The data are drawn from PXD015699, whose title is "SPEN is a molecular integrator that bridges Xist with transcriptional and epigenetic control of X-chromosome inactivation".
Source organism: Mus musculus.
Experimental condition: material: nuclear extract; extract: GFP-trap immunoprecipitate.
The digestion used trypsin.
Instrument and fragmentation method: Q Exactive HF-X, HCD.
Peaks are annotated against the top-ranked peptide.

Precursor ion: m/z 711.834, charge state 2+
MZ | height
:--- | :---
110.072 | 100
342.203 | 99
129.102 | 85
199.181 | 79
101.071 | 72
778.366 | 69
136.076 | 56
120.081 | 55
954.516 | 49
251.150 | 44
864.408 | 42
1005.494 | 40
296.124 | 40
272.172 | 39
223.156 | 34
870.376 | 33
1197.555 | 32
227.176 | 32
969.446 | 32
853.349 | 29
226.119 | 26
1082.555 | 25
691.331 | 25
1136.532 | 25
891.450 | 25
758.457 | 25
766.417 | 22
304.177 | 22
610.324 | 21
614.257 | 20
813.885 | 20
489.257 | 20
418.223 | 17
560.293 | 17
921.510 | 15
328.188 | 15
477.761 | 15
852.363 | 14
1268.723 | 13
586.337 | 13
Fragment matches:
- 418.223: y3
- 489.257: y4
- 560.293: y5
- 691.331: y6
- 778.366: y7
- 891.450: y8
- 1005.494: y9
- 1136.532: y10
- 101.071: Q immonium
ID: ASQMNLSMAAWGR
P(correct): 99%
Modifications: none
Theoretical neutral mass: 1421.6544 Da
Matched intensity: 21%
Observed mass: 1421.653 Da
Order not fixed by the main ion series: A1-Q3, W11-R13